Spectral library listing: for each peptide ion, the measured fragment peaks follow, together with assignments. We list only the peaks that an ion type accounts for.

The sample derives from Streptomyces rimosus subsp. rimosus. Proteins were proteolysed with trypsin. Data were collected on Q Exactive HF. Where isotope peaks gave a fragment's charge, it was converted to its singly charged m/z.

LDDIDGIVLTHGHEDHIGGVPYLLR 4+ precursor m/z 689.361
197.13 0.06 internal VP | 199.18 0.10 internal LL-CO | 201.12 0.44 a(2) | 227.18 0.05 internal LL | 229.12 0.34 b(2) |
270.18 0.06 internal GIV | 286.14 0.21 internal IDG | 344.15 0.50 b(3) | 385.21 0.08 internal DGIV | 401.17 0.10 internal DIDG |
661.41 0.48 y(5) | 728.39 0.09 y(20)^3+ | 817.50 0.09 y(7) | 874.52 1.00 y(8) | 987.60 0.23 y(9) |
1124.66 0.27 y(10) | 1239.68 0.07 y(11) | 1505.79 0.16 y(13) | 1562.81 0.38 y(14) | 1681.86 0.06 y(15)-H2O |
1699.87 0.42 y(15) | 1800.92 0.50 y(16) | 1896.00 0.06 y(17)-H2O | 1914.00 0.69 y(17) | 2013.07 0.82 y(18) |
2183.18 0.21 y(20) | 2298.20 0.40 y(21) | 2641.34 0.08 y(24)
Estimated probability: 99%

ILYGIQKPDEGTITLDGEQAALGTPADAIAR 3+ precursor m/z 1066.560
227.18 0.08 b(2) | 246.16 0.04 y(2) | 257.16 0.03 internal QK | 299.17 0.04 internal GIQ | 334.18 0.04 internal LYG |
427.23 0.05 y(9)-H2O^2+ | 430.28 0.17 y(4) | 447.26 0.07 b(4) | 532.35 0.03 a(5) | 560.35 0.04 b(5) |
688.41 0.06 b(6) | 713.40 0.53 y(7) | 756.41 0.05 b(14)-H2O^2+ | 814.44 0.20 y(8) | 816.49 0.06 b(7) |
853.45 0.11 y(9)-H2O | 871.47 1.00 y(9) | 966.54 0.05 y(10)-H2O | 984.55 0.38 y(10) | 1037.58 0.05 y(11)-H2O |
1055.59 0.43 y(11) | 1126.62 0.25 y(12) | 1254.68 0.10 y(13) | 1315.69 0.08 b(12) | 1428.78 0.13 b(13) |
1440.75 0.10 y(15) | 1511.82 0.03 b(14)-H2O | 1529.82 0.07 b(14) | 1555.77 0.09 y(16) | 1642.90 0.03 b(15) |
1757.94 0.09 b(16) | 2143.10 0.11 b(20)
Estimated probability: 99%

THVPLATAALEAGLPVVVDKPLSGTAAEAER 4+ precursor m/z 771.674
244.13 0.08 internal ATA | 296.20 0.23 internal PVV | 338.18 0.10 b(3) | 510.29 0.14 internal PVVVD | 552.81 0.10 b(11)^2+ |
638.39 0.11 internal PVVVDK | 702.41 0.10 b(7)-H2O | 791.44 0.29 b(8) | 804.39 0.09 y(8) | 862.48 0.82 b(9) |
891.42 0.14 y(9) | 975.57 0.19 b(10) | 990.55 0.08 y(20)^2+ | 1101.56 0.96 y(11) | 1229.66 0.18 y(12) |
1232.67 0.21 b(13) | 1344.68 0.16 y(13) | 1443.75 0.18 y(14) | 1738.94 1.00 y(17) | 1909.04 0.21 y(19) |
2109.12 0.14 y(21)
Estimated probability: 99%